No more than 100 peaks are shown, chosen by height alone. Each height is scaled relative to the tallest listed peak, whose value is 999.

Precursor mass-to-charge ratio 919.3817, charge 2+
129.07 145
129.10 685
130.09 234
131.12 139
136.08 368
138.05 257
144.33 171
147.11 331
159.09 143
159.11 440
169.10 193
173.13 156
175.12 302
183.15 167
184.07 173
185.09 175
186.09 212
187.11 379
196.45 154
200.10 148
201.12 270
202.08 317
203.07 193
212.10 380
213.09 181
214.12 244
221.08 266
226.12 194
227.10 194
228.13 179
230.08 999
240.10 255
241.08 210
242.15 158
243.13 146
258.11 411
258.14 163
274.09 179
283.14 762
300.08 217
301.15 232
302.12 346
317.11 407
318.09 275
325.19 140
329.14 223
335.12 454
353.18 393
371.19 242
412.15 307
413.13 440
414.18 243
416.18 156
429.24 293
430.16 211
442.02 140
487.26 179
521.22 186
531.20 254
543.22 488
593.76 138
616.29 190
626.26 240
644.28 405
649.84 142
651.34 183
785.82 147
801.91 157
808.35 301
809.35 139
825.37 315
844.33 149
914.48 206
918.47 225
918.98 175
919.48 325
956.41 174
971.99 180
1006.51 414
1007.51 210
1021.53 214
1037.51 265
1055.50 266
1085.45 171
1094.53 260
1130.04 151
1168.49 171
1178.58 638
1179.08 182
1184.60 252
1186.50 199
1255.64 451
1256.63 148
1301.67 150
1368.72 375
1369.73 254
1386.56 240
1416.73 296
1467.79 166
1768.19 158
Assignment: QEGDLPNAMETMSVNDS (prob. 99%)
Modifications: none; Formula: C72H116N20O32S2; Share of listed intensity explained: 29%; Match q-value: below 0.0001; Source protein: Serine--tRNA ligase, cytoplasmic (SARS1, A0A671UBC4); Precursor neutral mass: 1836.749 Da
Assigned peaks:
203.07	y2-H2O
221.08	y2
240.10	b2-H2O
241.08	b2-NH3
258.11	b2
283.14	internal PNA
301.15	internal SVN
317.11	y3-H2O
318.09	y3-NH3
325.19	internal LPN
329.14	internal VND
335.12	y3
412.15	b4-H2O
413.13	b4-NH3
414.18	internal PNAM
416.18	y4-H2O
430.16	b4
521.22	y5
543.22	internal PNAME
808.35	b8-NH3
809.35	b8-NH3 isotope
825.37	b8
956.41	b9
1085.45	b10
1168.49	b11-H2O
1186.50	b11
1386.56	b13-H2O

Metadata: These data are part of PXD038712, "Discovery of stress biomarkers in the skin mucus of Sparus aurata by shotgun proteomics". organism=Sparus aurata. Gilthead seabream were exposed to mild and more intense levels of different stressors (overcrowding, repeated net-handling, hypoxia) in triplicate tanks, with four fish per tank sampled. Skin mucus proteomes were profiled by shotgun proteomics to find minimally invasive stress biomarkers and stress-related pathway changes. The protein sample was treated with trypsin for digestion. Data acquired on Q Exactive.